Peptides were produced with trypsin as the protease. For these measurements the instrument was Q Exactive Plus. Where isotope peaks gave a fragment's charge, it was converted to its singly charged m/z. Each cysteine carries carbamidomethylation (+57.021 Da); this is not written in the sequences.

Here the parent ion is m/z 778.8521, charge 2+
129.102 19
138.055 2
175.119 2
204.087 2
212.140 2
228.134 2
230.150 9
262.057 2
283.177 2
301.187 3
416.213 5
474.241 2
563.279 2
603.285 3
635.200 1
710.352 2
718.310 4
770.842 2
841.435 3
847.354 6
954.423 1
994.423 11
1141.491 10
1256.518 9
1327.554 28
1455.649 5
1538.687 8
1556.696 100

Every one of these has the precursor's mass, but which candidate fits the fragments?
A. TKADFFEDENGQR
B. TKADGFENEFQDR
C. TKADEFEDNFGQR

The answer is A, TKADFFEDENGQR. b and y ions matched: 16 for A, 8 for B and 8 for C.

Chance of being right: 0.99
Ions assigned: 175.119 (y1), 474.241 (y4), 603.285 (y5), 718.310 (y6), 847.354 (y7), 994.423 (y8), 1141.491 (y9), 1256.518 (y10), 1327.554 (y11), 1455.649 (y12), 230.150 (b2), 301.187 (b3), 416.213 (b4), 563.279 (b5), 710.352 (b6), 954.423 (b8), 212.140 (b2-H2O), 283.177 (b3-H2O), 1556.696 (precursor)